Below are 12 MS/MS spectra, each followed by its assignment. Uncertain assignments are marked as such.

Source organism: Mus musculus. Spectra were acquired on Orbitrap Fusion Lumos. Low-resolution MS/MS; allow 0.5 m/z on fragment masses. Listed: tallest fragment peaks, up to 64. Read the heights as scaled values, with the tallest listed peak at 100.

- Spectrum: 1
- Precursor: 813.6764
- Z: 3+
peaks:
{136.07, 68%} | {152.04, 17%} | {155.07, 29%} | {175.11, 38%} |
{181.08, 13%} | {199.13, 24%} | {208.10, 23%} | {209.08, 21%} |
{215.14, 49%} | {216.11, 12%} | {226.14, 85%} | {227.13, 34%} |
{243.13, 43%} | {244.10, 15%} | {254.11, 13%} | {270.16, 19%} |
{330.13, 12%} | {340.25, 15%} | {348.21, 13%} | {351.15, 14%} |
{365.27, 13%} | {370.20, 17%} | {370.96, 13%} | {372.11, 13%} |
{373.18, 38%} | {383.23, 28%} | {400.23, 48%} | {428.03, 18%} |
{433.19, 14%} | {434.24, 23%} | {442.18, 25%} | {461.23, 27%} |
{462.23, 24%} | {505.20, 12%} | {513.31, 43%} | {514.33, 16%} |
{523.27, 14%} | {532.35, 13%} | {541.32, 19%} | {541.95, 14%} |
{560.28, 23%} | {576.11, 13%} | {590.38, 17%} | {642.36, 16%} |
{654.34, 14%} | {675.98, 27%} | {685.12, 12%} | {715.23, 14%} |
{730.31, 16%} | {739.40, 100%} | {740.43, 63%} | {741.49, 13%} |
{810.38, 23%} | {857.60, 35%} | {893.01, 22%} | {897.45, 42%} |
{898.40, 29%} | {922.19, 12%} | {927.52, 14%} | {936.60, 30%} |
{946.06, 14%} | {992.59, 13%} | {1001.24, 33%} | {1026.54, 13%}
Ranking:
- LEESASFESLS[Phospho]PSSRPDS[Phospho]PTR [tentative]
- LEES[Phospho]ASFESLSPSSRPDS[Phospho]PTR [doubtful]
- LEESAS[Phospho]FESLSPSSRPDS[Phospho]PTR [doubtful]
- LEESASFES[Phospho]LSPSSRPDS[Phospho]PTR [doubtful]
Localization is not certain.
Marked peaks (first sequence): 175.11 y1+ +R, 373.18 y3+ +PT, 590.38 y10++, 730.31 y12++ +LS[Phospho], 243.13 b2+ +LE, 372.11 b3+ +E, 893.01 b16++, 442.18 y4-H3PO4+, 523.27 y4-NH3+, 654.34 y6-H3PO4+, 810.38 y7-H3PO4+, 897.45 y8-H3PO4+, 215.14 a2+, 898.40 y8-H3PO4+ isotope

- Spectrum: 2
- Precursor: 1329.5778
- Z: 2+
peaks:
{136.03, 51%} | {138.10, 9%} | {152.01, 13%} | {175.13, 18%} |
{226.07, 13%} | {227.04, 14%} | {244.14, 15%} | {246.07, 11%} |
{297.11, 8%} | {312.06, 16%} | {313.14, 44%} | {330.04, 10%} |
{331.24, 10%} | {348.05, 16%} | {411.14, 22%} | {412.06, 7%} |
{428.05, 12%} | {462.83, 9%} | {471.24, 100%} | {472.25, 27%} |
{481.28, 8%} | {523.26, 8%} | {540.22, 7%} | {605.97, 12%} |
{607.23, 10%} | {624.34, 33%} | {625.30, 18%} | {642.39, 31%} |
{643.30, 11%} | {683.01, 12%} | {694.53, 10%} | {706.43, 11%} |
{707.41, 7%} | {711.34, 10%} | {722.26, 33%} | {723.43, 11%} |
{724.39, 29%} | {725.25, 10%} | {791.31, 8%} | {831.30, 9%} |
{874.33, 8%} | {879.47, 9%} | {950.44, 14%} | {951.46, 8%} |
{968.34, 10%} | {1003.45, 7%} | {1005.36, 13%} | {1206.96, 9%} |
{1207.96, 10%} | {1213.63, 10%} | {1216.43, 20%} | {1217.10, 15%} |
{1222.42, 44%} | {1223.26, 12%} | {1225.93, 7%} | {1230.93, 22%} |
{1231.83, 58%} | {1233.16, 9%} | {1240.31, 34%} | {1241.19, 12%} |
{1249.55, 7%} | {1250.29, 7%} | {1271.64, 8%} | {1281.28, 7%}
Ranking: no confident match

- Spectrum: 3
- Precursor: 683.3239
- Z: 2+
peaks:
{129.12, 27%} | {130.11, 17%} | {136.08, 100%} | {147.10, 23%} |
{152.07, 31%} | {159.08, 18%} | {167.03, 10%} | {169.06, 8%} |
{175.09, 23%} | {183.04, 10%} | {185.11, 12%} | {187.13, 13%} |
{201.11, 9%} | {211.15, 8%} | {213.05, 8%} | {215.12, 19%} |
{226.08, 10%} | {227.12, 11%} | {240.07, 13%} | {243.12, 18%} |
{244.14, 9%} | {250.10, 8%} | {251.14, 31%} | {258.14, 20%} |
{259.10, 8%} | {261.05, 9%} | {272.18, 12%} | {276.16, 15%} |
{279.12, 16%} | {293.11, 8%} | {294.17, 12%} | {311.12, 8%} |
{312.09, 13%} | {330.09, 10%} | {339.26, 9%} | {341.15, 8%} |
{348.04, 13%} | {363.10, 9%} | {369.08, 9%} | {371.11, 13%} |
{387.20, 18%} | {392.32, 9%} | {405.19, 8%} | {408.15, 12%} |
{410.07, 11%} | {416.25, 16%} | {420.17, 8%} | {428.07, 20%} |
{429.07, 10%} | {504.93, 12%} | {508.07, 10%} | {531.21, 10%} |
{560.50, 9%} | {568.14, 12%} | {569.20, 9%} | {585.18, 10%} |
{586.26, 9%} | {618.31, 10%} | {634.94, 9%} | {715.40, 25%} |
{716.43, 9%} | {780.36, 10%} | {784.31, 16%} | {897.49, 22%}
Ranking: none found

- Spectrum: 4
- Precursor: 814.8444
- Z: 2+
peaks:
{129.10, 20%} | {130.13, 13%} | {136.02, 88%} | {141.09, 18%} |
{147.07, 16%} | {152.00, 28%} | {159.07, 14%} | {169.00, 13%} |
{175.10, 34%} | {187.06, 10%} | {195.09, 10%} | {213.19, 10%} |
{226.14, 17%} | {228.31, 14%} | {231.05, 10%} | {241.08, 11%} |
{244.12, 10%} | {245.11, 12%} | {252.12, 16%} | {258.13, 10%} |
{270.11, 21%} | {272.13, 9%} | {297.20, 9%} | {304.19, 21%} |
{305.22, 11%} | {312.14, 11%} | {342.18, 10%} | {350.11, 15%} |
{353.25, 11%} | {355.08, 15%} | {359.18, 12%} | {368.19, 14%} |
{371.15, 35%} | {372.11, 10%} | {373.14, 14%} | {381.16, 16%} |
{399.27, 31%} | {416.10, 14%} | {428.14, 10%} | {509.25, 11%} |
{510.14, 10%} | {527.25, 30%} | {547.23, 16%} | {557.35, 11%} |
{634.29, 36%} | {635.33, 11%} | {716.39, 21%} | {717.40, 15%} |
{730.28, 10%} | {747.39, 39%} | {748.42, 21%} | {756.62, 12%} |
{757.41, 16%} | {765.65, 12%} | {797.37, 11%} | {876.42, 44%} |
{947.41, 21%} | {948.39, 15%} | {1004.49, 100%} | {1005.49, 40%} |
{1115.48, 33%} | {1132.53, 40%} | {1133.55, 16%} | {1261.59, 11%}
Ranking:
- S[Phospho]VTEQGAELSNEER [leaning]
- SVT[Phospho]EQGAELSNEER [doubtful]
Localization is not certain.
Marked peaks (first sequence): 175.10 y1+ +R, 304.19 y2+ +E, 547.23 y4+ +NE, 634.29 y5+ +S, 747.39 y6+ +L, 876.42 y7+ +E, 947.41 y8+ +A, 1004.49 y9+ +G, 1132.53 y10+ +Q, 1261.59 y11+ +E, 368.19 b3+ +S[Phospho]VT, 1115.48 y10-NH3+, 270.11 b3-H3PO4+, 350.11 b3-H2O+, 399.27 b4-H3PO4+, 527.25 b5-H3PO4+, 635.33 y5+ isotope, 748.42 y6+ isotope, 948.39 y8+ isotope, 1005.49 y9+ isotope, 1133.55 y10+ isotope

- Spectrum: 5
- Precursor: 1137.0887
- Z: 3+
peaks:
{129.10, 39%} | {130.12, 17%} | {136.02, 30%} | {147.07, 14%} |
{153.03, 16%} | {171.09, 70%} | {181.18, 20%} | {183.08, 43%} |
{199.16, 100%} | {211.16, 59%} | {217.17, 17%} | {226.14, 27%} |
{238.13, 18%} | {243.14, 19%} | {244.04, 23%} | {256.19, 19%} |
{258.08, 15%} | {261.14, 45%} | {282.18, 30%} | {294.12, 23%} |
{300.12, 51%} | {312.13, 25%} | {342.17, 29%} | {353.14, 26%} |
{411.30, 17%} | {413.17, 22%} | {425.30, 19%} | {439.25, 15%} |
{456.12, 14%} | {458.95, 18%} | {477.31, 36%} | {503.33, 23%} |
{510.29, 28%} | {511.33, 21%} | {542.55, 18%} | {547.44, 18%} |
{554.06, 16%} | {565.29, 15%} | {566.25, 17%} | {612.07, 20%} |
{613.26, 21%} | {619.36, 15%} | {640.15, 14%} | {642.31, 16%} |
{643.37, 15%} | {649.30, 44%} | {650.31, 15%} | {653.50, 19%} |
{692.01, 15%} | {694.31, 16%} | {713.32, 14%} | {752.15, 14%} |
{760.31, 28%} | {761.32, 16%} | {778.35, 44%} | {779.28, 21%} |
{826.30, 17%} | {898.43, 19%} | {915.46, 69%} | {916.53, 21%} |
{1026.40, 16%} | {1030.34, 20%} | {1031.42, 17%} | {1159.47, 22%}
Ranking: no confident match

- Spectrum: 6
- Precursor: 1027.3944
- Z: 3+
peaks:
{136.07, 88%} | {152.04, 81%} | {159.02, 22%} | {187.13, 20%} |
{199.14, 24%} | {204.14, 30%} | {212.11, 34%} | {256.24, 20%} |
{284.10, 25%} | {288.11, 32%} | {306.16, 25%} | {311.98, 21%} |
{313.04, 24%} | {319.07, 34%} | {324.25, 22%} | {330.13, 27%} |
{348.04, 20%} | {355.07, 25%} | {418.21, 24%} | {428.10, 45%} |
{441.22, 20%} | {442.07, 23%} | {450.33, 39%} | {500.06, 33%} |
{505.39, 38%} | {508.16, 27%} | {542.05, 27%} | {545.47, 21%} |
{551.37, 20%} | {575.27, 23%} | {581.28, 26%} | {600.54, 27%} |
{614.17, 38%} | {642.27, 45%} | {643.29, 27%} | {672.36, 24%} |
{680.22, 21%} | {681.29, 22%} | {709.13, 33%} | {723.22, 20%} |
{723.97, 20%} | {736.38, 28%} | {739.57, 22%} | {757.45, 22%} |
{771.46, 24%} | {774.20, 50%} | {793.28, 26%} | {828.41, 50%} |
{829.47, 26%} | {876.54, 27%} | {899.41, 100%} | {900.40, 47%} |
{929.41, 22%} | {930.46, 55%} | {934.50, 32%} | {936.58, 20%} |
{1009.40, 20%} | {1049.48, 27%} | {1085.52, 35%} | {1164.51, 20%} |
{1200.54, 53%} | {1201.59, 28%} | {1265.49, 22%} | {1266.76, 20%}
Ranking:
- T[Phospho]S[Phospho]PADHGGS[Phospho]VGSESGGSAVDSVAGEHSVSGR [doubtful]
- T[Phospho]S[Phospho]PADHGGSVGS[Phospho]ESGGSAVDSVAGEHSVSGR [doubtful]
- TS[Phospho]PADHGGS[Phospho]VGS[Phospho]ESGGSAVDSVAGEHSVSGR [doubtful]
- T[Phospho]S[Phospho]PADHGGSVGSESGGS[Phospho]AVDSVAGEHSVSGR [doubtful]
Localization is not certain.
Marked peaks (first sequence): 319.07 y3+ +SGR, 418.21 y4+ +V, 505.39 y5+ +S, 642.27 y6+ +H, 828.41 y8+ +GE, 899.41 y9+ +A, 450.33 y9++, 1085.52 y11+ +SV, 1200.54 y12+ +D, 442.07 b8++, 575.27 b10++ +S[Phospho]V, 348.04 b3-H3PO4+, 771.46 y7+ or y25+++, 829.47 y8+ isotope, 900.40 y9+ isotope, 1201.59 y12+ isotope

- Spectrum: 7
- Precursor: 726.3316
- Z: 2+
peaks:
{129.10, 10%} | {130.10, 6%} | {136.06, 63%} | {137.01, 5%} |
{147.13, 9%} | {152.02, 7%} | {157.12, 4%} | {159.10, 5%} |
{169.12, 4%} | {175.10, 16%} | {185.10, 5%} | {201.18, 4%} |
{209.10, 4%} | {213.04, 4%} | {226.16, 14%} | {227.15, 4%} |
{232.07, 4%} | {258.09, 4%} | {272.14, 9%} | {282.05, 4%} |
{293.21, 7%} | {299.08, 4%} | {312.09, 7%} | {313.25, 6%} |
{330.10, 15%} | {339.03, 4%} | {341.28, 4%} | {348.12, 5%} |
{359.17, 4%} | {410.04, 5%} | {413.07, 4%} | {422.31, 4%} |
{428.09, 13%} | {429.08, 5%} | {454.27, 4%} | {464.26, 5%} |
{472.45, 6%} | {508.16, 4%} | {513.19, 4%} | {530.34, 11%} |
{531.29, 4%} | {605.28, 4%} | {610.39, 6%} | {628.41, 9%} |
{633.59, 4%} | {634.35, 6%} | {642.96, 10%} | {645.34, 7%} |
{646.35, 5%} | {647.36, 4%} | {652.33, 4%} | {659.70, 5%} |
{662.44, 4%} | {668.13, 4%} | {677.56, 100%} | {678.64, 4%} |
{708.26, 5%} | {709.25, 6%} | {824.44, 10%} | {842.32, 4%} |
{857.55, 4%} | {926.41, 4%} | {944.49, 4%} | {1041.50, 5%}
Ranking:
- SRS[Phospho]PSPDDILER [leaning]
- S[Phospho]RSPSPDDILER [doubtful]
Localization is not certain.
Marked peaks (first sequence): 175.10 y1+ +R, 530.34 y4+ +ILE, 645.34 y5+ +D, 857.55 y7+ +PD, 944.49 y8+ +S, 1041.50 y9+ +P, 508.16 b4+, 157.12 y1-H2O+, 628.41 y5-NH3+, 926.41 y8-H2O+, 226.16 b2-H2O+, 410.04 b4-H3PO4+, 709.25 b7-H3PO4+, 824.44 b8-H3PO4+, 677.56 prec-H3PO4++, 531.29 y4+ isotope

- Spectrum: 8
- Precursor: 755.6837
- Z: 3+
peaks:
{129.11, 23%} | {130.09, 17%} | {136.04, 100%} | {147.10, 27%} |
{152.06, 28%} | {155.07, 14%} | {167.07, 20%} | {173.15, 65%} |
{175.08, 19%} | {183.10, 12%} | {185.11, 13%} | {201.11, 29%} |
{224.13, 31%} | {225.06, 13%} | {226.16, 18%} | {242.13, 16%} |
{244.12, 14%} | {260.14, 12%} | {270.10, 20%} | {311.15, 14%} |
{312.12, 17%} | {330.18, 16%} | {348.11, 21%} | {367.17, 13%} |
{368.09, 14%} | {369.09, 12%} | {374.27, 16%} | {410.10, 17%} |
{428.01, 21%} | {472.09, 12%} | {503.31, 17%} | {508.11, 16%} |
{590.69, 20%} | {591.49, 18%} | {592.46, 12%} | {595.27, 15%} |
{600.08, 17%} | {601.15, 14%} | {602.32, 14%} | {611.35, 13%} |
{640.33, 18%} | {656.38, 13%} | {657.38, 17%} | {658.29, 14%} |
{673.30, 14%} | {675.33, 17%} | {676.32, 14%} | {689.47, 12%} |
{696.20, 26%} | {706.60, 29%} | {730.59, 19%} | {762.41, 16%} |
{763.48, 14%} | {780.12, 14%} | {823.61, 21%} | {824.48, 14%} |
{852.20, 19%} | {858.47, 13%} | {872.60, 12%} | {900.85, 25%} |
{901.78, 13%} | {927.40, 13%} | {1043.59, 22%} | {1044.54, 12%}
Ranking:
- TVS[Phospho]PGSVS[Phospho]PIHGQGQAVENLK [leaning]
- TVS[Phospho]PGS[Phospho]VSPIHGQGQAVENLK [doubtful]
Localization is not certain.
Marked peaks (first sequence): 147.10 y1+ +K, 260.14 y2+ +L, 374.27 y3+ +N, 503.31 y4+ +E, 673.30 y6+ +AV, 858.47 y8+ +GQ, 1043.59 y10+ +GQ, 696.20 y13++ +PIH, 872.60 y16++ +SVS[Phospho], 201.11 b2+ +TV, 368.09 b3+ +S[Phospho], 640.33 b12++, 129.11 y1-H2O+, 242.13 y2-H2O+, 730.59 y14-H3PO4++, 183.10 b2-H2O+, 270.10 b3-H3PO4+, 367.17 b4-H3PO4+, 173.15 a2+, 823.61 y16-H3PO4++ or b16-H2O++, 900.85 y17++ or y18-H3PO4++, 1044.54 y10+ isotope

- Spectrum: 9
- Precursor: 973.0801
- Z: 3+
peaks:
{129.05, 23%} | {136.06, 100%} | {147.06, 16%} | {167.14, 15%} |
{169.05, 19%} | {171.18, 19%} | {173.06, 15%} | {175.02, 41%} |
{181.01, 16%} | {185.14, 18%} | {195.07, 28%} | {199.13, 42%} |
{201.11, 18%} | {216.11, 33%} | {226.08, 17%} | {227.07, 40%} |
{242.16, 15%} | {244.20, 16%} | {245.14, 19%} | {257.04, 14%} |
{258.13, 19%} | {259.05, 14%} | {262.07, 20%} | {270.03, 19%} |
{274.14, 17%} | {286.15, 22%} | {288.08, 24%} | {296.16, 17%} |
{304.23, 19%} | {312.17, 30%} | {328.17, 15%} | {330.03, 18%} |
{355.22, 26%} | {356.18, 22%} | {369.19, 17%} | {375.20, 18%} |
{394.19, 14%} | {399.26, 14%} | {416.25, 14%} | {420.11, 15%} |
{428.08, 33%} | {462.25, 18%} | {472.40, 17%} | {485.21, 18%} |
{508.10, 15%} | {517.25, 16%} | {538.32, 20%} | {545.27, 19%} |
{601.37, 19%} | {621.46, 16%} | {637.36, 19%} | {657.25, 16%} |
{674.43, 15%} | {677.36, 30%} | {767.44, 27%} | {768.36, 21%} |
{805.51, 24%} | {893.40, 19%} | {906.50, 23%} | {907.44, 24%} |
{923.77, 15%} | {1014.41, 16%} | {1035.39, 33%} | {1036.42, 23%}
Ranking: no reliable match

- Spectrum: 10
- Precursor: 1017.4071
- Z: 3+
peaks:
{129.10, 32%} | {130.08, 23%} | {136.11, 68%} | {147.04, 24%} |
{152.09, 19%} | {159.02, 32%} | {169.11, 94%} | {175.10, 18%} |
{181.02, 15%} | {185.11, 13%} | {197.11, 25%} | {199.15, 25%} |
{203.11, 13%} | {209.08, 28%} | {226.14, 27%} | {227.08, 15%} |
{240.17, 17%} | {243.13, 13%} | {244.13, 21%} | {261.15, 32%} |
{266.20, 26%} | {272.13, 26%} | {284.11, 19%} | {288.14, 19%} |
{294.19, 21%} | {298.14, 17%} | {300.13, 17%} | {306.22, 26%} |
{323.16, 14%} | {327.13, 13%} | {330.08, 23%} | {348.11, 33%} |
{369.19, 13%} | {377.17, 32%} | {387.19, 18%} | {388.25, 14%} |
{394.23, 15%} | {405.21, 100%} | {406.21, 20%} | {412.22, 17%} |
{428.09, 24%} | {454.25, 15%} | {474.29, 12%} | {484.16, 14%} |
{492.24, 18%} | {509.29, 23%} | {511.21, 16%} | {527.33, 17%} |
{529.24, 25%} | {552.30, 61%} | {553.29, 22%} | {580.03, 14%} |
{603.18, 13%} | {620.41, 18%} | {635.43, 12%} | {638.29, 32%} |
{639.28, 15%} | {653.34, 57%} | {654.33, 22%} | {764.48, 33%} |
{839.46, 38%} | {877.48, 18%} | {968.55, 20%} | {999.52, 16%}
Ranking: none found

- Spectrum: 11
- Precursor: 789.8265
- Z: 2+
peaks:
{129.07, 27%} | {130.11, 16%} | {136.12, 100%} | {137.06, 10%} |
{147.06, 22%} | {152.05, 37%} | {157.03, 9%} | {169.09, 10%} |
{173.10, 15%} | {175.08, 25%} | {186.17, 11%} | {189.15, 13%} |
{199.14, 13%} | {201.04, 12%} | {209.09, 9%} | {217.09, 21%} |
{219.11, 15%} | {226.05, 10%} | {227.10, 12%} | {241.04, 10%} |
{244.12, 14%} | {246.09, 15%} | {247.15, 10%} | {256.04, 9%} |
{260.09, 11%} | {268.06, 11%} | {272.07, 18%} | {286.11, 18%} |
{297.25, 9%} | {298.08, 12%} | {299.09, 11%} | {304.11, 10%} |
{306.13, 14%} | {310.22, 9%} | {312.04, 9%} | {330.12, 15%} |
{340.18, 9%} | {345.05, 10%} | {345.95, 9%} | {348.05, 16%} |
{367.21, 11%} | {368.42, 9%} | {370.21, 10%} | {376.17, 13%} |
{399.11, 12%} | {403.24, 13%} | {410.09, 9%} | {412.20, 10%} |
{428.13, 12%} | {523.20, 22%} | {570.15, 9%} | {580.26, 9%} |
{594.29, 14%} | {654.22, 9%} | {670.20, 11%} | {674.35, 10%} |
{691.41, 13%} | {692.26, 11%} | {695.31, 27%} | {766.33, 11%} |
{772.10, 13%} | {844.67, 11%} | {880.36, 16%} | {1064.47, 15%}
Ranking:
- SESLS[Phospho]DNATAFSNR [fairly confident]
Precursor mass error: +1.6 ppm
Backbone bonds with an ion: 9 of 13
Marked peaks: 175.08 y1+ +R, 376.17 y3+ +SN, 523.20 y4+ +F, 594.29 y5+ +A, 695.31 y6+ +T, 766.33 y7+ +A, 880.36 y8+ +N, 217.09 b2+ +SE, 304.11 b3+ +S, 157.03 y1-H2O+, 272.07 y2-NH3+, 136.12 y2-H2O++, 1064.47 y10-H3PO4+, 286.11 b3-H2O+, 399.11 b4-H2O+, 189.15 a2+

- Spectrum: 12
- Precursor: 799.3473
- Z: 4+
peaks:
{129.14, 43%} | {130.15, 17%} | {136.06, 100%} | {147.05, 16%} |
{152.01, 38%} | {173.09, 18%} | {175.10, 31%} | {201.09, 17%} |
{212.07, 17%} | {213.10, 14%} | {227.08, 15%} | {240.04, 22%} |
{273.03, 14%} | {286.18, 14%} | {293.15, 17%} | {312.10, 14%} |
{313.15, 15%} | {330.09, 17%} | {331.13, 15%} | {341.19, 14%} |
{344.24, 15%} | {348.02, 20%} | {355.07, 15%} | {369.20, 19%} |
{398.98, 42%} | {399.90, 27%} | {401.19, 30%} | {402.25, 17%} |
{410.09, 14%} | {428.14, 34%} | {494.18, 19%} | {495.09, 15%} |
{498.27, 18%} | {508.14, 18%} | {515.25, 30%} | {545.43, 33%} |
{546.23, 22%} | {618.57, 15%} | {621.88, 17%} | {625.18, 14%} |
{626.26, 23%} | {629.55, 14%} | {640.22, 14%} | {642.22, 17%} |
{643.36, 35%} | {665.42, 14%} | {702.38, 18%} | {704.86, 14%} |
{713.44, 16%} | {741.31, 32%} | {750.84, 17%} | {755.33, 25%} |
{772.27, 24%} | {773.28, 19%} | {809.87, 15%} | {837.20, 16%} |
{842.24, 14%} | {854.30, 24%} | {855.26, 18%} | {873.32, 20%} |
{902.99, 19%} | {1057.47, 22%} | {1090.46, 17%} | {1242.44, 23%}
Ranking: none found